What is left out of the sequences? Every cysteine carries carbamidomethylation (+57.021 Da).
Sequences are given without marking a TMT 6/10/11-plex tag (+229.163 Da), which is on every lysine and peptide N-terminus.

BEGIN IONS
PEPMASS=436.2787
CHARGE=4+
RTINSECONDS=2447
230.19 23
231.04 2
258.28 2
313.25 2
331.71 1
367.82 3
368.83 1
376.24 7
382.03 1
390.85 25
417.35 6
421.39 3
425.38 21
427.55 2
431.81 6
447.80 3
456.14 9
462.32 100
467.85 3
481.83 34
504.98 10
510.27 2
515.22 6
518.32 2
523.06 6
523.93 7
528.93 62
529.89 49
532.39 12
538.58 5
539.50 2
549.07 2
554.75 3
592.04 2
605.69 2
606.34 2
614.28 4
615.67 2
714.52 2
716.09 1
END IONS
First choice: FKVETFRK (confidence 0.99)
Calculated mass: 1741.0859 Da; Bond coverage: 6 of 7; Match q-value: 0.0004; Measured neutral mass: 1741.086 Da; Order not fixed by the main ion series: T5-F6
Annotated peaks:
- 481.83: b4++
- 390.85: y4++
- 532.39: y2
- 504.98: y6++
- 456.14: y7+++
- 376.24: y1
- 417.35: b3++
- 367.82: b2++

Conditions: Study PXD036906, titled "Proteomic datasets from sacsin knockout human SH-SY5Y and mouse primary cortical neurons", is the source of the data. The origin of the sample is Mus musculus. The protein sample was treated with trypsin for digestion. Acquired with CID fragmentation. Expect fragment mass errors of up to 0.5 m/z.